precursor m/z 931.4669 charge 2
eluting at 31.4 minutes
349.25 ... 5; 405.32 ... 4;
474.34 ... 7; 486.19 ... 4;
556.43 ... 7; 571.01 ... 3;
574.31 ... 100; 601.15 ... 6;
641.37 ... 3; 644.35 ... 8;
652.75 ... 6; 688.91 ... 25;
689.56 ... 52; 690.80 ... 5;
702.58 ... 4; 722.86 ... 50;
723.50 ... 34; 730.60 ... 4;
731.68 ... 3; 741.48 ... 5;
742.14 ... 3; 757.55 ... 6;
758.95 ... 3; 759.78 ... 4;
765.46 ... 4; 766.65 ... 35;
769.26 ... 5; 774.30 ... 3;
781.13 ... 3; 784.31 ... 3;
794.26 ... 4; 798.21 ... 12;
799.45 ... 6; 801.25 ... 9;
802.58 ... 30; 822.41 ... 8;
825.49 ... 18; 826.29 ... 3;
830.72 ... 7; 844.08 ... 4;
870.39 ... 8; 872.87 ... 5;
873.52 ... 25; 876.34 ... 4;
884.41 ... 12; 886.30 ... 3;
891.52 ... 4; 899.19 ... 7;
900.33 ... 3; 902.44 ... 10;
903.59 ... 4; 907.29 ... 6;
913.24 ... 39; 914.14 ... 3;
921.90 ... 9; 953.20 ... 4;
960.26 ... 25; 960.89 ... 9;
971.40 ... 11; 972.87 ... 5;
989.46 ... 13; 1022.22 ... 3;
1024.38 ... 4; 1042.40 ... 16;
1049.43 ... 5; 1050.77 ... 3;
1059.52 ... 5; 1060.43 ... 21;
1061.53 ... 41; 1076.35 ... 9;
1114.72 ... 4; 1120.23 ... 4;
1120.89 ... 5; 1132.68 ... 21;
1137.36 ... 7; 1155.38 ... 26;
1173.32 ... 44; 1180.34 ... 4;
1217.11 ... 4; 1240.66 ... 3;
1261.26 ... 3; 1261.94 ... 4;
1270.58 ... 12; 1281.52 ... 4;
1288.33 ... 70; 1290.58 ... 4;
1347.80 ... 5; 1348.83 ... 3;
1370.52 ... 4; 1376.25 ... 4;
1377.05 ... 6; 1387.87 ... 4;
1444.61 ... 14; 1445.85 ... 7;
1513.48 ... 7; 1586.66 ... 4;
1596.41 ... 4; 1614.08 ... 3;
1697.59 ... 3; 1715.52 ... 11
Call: VLLC[Carbamidomethyl]DEATSALDPQTTK, probability 99%
Modifications: carbamidomethylation on C4 | Elemental formula: C78H132N20O30S | Theoretical neutral mass: 1860.9139 Da | Mass error: +2.9 ppm | Bonds covered: 12 of 16 | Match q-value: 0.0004 | Protein match: Methionine import ATP-binding protein MetN (metN_2, A0A136WE88) | Residues whose order the peaks leave open: V1-L2, L3-C4, P13-Q14
Fragment matches: y3+ 349.25 | b4+ 486.19 | y5+ 574.31 | b5+ 601.15 | y13++ 688.91 | y6+ 689.56 | b7+ 801.25 | y7+ 802.58 | y15++ 825.49 | y8+ 873.52 | b8-H2O+ 884.41 | b8+ 902.44 | b8+ 13C 903.59 | y9+ 960.26 | b9-H2O+ 971.40 | b9+ 989.46 | b10-H2O+ 1042.40 | b10+ 1060.43 | y10+ 1061.53 | y11+ 1132.68 | b11-H2O+ 1155.38 | b11+ 1173.32 | b12-H2O+ 1270.58 | b12+ 1288.33 | b16+ 1715.52

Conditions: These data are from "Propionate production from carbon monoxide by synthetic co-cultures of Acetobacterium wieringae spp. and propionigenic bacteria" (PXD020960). Species in the dataset: Acetobacterium wieringae and Anaerotignum neopropionicum DSM 3847. Sample details: strain: Acetobacterium wieringae strain JM + Anaerotignum neopropionicum DSM 3847; material: cell pellet; treatment: carbon monoxide with 20 mM acetate; medium: basal medium with 1 mM formate, 0.1 g/L yeast extract, 20 mM acetate, CO/N2/CO2 (50:30:20) headspace; time: day 15; extract: SDS lysate, in-gel trypsin digest; fraction: gel slice 1. Enzyme used for proteolysis: trypsin. Instrument: LTQ Orbitrap (fragmentation by CID). Fragments were measured at unit resolution, so match them within 0.5 m/z.